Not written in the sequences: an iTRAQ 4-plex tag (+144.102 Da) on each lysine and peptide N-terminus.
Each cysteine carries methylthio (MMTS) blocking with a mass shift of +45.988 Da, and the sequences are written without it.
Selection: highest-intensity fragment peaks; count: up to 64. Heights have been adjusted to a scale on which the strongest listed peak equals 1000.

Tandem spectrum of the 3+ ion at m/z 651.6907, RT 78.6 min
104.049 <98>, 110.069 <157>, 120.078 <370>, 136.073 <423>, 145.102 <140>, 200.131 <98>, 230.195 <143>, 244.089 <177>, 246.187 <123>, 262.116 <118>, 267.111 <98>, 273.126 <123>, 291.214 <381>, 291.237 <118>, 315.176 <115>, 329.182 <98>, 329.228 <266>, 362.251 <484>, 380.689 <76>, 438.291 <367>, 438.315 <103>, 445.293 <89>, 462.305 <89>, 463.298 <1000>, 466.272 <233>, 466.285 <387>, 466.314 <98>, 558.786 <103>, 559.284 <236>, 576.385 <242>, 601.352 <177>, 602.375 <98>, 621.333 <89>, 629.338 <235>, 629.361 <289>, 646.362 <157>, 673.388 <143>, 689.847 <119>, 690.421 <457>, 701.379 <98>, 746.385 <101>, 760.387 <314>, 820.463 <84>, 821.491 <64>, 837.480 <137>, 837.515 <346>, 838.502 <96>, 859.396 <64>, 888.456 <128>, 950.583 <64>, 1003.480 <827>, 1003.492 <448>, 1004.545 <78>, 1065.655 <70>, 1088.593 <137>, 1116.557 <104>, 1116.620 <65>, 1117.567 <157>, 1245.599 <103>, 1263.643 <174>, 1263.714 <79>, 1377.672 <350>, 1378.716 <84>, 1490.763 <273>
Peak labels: 291.214 [y1 +K] | 362.251 [y2 +A] | 463.298 [y3 +T] | 576.385 [y4 +I] | 690.421 [y5 +N] | 837.480 [y6 +F] | 950.583 [y7 +I] | 329.228 [b2 +LA] | 466.285 [b3 +H] | 629.361 [b4 +Y] | 315.176 [b4 2+] | 760.387 [b5 +M] | 888.456 [b6 +Q] | 1003.480 [b7 +D] | 1116.557 [b8 +I] | 558.786 [b8 2+] | 1263.643 [b9 +F] | 1377.672 [b10 +N] | 1490.763 [b11 +I] | 445.293 [y3-H2O] | 673.388 [y5-NH3] | 820.463 [y6-NH3] | 1245.599 [b9-H2O] | 230.195 [a1] | 438.291 [a3] | 262.116 [int FN] | 329.182 [int NIT] | 110.069 [imm(H)] | 136.073 [imm(Y)]
Likeliest peptide: LAHYMQDIFNITAK
Est. probability: 0.99
Protein match: Importin subunit beta-1 (KPNB1, Q9FJD4)
Location: 254-267
Observed mass: 1952.050 Da
Residues whose order the peaks leave open: L1-A2

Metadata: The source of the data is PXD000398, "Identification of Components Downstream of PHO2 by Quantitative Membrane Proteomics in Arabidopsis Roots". Species of origin: Arabidopsis thaliana. Conditions of this sample: material: root; fraction: SCX fraction 48. Protease used: trypsin. Mass spectrometer used: TripleTOF 5600.